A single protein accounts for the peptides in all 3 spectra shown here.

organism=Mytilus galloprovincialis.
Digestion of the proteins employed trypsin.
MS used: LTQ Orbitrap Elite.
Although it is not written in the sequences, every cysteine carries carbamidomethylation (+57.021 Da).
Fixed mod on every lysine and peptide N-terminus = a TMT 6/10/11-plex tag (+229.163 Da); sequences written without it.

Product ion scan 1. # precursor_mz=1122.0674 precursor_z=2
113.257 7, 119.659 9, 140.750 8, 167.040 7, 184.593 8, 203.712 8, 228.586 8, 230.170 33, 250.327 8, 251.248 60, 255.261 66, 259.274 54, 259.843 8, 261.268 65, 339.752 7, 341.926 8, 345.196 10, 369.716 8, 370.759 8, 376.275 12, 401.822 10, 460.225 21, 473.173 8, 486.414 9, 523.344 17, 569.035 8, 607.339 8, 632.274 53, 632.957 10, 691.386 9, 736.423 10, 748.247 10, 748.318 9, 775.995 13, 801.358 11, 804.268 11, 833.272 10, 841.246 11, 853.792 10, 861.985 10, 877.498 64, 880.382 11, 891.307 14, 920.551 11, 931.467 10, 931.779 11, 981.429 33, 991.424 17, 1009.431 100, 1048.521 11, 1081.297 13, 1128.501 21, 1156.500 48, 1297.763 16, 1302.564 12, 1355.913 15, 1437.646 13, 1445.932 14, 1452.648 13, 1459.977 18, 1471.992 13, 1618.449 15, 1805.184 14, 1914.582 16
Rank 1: DDGDFTEFPLPEQFK (confident)
Annotation: 230.170 tag ion, 345.196 b1, 376.275 y1, 460.225 b2, 523.344 y2, 632.274 b4, 877.498 y5, 880.382 b6, 991.424 b7-H2O, 1009.431 b7, 1128.501 a8, 1156.500 b8

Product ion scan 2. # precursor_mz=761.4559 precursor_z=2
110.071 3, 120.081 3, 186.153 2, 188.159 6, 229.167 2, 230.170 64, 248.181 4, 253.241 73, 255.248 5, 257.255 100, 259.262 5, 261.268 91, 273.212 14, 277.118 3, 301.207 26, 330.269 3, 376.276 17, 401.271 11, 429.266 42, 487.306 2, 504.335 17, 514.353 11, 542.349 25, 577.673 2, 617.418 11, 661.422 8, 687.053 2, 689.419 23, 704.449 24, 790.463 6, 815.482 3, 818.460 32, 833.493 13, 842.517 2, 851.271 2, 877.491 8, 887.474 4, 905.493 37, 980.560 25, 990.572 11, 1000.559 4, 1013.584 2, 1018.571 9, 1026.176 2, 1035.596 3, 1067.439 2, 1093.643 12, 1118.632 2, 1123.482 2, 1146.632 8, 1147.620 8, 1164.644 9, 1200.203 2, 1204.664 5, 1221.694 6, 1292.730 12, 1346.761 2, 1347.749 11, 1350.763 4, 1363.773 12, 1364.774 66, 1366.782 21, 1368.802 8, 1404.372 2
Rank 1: AQLFESLQK (confident)
Annotation: 120.081 immonium F, 230.170 tag ion, 273.212 a1, 301.207 b1, 376.276 y1, 401.271 a2, 429.266 b2, 487.306 y2-NH3, 504.335 y2, 514.353 a3, 542.349 b3, 617.418 y3, 661.422 a4, 689.419 b4, 704.449 y4, 790.463 a5, 815.482 y5-H2O, 818.460 b5, 833.493 y5, 877.491 a6, 887.474 b6-H2O, 905.493 b6, 980.560 y6, 1000.559 b7-H2O, 1018.571 b7, 1093.643 y7, 1118.632 a8, 1146.632 b8, 1221.694 y8

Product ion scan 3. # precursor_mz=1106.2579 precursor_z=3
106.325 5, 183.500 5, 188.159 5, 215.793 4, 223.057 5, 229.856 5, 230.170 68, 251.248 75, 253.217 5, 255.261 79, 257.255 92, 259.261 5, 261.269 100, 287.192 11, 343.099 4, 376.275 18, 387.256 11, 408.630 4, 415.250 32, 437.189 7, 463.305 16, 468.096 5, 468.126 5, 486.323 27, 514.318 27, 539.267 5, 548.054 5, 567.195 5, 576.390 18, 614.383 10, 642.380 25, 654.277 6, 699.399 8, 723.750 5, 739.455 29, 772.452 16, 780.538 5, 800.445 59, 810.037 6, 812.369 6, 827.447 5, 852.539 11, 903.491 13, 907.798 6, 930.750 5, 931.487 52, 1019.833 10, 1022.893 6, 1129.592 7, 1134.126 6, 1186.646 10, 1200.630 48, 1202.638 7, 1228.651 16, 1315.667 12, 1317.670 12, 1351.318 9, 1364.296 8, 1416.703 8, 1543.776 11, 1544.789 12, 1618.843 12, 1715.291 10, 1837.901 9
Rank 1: GQVQGTMPTVSIDKTDGCMIYLSK (confident)
Annotation: 230.170 tag ion, 287.192 b1, 376.275 y1, 387.256 a2, 415.250 b2, 463.305 y2, 486.323 a3, 514.318 b3, 576.390 y3, 614.383 a4, 642.380 b4, 699.399 b5, 739.455 y4, 772.452 a6, 800.445 b6, 852.539 y5, 903.491 a7, 931.487 b7, 1129.592 b9, 1200.630 y8, 1228.651 b10, 1416.703 y10

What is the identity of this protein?
Adenylyl cyclase-associated protein (MGAL_10B040903, A0A8B6D2D4).

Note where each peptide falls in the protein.
AQLFESLQK (163-171), GQVQGTMPTVSIDKTDGCMIYLSK (313-336), DDGDFTEFPLPEQFK (358-372).

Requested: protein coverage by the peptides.
48 of its 388 residues (12%).